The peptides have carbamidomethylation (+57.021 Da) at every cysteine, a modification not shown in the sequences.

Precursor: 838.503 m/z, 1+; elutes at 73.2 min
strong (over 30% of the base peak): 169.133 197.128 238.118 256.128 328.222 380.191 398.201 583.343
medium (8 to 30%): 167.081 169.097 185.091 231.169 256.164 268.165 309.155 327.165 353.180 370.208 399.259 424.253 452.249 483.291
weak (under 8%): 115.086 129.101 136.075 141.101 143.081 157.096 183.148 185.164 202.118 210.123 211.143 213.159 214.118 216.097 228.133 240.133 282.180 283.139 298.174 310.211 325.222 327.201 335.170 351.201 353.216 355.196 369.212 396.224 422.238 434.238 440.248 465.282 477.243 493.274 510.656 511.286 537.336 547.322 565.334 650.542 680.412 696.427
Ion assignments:
y2 231.17
y3 328.22
y4 399.26
y6 583.34
y7 696.43
b2 143.08
b3 256.16
b4 353.22
b5 440.25
b6 511.29
y2-H2O 213.16
y3-H2O 310.21
y6-H2O 565.33
b5-H2O 422.24
b6-H2O 493.27
a2 115.09
a4 325.22
a6 483.29
internal PSA-H2O 238.12
internal PSA 256.13
internal APV 268.17
internal AIP 282.18
internal IPS 298.17
internal PSAP 353.18
internal SAPV 355.20
internal AIPS 369.21
internal PSAPV 452.25
Peptide candidates:
- AAIPSAPVL, probability 98%
Calculated mass: 837.4960 Da | Share of listed intensity explained: 54% | Bond coverage: 6 of 8 | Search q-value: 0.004 | Protein match: YLP motif-containing protein 1 (YLPM1, P49750) | Residues: 1600-1608 | Order taken from the database: V8-L9

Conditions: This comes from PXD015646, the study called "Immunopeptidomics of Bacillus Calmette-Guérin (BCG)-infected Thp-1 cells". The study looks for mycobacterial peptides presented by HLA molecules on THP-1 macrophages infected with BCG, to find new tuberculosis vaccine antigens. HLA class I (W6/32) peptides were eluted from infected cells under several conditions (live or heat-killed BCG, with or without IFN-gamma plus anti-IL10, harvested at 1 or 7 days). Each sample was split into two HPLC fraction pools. Sample conditions: organism: Homo sapiens infected with Mycobacterium bovis BCG; strain: THP-1; material: macrophage-like cells (PMA-differentiated); treatment: infection with BCG-GFP; extract: HLA class I-bound peptides (W6/32 immunoprecipitation); fraction: pooled odd HPLC fractions. Protease digestion: not performed. The instrument in this experiment was Orbitrap Fusion Lumos.